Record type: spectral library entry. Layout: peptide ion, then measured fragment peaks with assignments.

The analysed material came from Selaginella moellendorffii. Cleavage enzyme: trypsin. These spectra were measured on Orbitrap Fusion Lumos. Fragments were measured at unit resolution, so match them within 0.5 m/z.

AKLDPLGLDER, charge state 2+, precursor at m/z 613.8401
304.3	21	y2
428.4	28	b4
483.2	7	?
496.5	10	?
498.6	28	?
512.4	8	?
532.6	11	y4
541.1	7	?
547.6	16	?
549.7	13	?
556.6	59	?
564.6	7	?
578.6	9	y10²⁺
589.5	8	y5
591.8	11	?
592.7	9	?
595.2	17	?
596.2	27	?
597.3	24	?
598.6	11	?
599.6	11	?
601.1	15	?
602.3	32	?
603.3	8	?
604.3	42	?
605.2	100	p-H2O²⁺
606.0	7	?
755.5	7	?
791.6	14	b8-NH3
799.6	80	y7
800.6	34	y7+i
828.7	7	?
914.7	22	y8
915.7	10	y8+i
923.8	51	b9
924.7	20	b9+i
991.7	13	?
992.7	9	?
1027.8	36	y9
1028.7	20	y9+i
Match confidence: firm, 99%

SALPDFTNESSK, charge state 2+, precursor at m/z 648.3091
272.2	10	b3
504.0	4	?
512.8	78	y9²⁺
513.4	35	?
519.8	4	?
547.7	80	?
548.5	34	?
564.5	4	y5
569.5	39	y10²⁺
592.5	4	?
604.7	4	?
623.5	8	?
624.6	6	?
625.6	4	?
626.5	7	?
627.6	6	?
629.7	6	?
630.6	16	?
631.6	7	?
632.7	4	?
633.4	5	?
634.4	4	?
635.7	12	?
636.5	9	?
637.5	14	?
638.7	30	?
639.6	37	p-H2O²⁺
640.6	5	?
697.2	8	?
760.6	6	?
761.6	5	?
764.2	5	?
780.8	4	?
784.6	4	?
787.3	4	?
799.6	4	?
812.5	5	y7
927.6	4	y8
1024.7	100	y9
1025.6	39	y9+i
Match confidence: firm, 99%